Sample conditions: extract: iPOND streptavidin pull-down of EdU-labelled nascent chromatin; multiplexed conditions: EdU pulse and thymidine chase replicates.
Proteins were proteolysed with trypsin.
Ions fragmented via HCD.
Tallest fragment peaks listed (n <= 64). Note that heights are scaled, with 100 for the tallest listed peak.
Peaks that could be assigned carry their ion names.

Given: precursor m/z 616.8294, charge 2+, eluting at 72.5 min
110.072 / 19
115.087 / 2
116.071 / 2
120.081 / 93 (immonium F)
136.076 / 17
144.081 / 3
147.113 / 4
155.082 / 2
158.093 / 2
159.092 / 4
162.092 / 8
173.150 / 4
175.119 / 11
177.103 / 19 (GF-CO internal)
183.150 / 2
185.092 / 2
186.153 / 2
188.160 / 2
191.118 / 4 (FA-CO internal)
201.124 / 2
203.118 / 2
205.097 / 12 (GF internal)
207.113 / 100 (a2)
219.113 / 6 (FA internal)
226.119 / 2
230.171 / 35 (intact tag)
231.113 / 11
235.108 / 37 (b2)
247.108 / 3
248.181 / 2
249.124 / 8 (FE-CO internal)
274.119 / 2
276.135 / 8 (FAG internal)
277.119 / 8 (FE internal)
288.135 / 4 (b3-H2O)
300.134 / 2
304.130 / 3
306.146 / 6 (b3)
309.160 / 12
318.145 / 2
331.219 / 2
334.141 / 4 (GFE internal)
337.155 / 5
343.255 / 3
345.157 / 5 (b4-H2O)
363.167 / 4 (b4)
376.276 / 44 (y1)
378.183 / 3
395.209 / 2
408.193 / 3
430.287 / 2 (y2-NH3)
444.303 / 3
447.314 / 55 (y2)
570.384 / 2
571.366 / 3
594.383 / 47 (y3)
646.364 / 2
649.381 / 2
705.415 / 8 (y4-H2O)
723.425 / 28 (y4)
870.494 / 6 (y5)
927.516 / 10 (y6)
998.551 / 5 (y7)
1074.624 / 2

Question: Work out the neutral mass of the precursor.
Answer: Neutral mass: 1231.644 Da; formula: (m/z − 1.00728) × 2.

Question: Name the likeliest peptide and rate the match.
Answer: SFAGFEFAK[TMT6plex] (almost certain, 99%)

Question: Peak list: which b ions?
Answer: b2, b3 and b4.

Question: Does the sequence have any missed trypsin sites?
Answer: No, none.

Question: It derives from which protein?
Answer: Protein DEK (Dek, Q8T0D3), residues 268 to 276.

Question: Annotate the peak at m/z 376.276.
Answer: That peak, m/z 376.276, is y1: the last residue (K), charge 1+.